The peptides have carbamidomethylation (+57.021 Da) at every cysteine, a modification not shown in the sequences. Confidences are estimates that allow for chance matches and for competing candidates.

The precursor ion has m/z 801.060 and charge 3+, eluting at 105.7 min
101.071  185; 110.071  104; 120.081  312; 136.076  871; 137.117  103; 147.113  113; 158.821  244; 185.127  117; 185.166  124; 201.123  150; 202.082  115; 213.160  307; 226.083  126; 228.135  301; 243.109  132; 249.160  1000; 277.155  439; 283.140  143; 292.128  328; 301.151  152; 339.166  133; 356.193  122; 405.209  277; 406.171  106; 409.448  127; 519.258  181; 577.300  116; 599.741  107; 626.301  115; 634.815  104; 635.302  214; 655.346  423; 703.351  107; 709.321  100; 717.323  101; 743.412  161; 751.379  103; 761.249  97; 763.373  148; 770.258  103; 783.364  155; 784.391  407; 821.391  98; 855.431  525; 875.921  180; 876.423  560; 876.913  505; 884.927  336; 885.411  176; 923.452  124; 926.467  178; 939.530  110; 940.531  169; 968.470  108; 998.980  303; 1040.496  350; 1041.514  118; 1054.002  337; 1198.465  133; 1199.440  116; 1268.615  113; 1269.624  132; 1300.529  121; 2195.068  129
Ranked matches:
1. IYQNIQ(+0.98)DGSLDLNAAESGVQHK, probability 0.85
2. IYQN(+0.98)IQDGSLDLNAAESGVQHK, probability 0.10
Positional isomers that this scan does not fully resolve.
Elemental formula: C102H161N29O38 | Calculated monoisotopic mass: 2400.1557 Da | Protein: Ras-related protein Rab-14 (RAB14, P61106) | Protein positions: 172-193 | Protein's organism: Homo sapiens | Stretches of unproven order: I1-Y2, Q6-D7, G8-L10, S17-H21
Peak assignments under the best match: imm. Q (101.071); imm. H (110.071); imm. Y (136.076); y1 (147.113); internal SL (201.123); internal NI (228.135); internal QN (243.109); a2 (249.160); b2 (277.155); internal YQ (292.128); internal QNI (356.193); b3 (405.209); internal YQN (406.171); b4 (519.258); y11^2 (577.300); y12-NH3^2 (626.301); y12^2 (634.815); y6 (655.346); y15^2 (763.373); y7 (784.391); y8 (855.431); b7 (876.423); y17-NH3^2 (876.913); y17^2 (885.411); y9 (926.467); y19^2 (998.980); y10 (1040.496); y20-H2O^2 (1054.002); y12 (1268.615); y12 isotope (1269.624)

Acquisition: Sample from Homo sapiens. The protein sample was treated with trypsin for digestion. Fragmentation: HCD.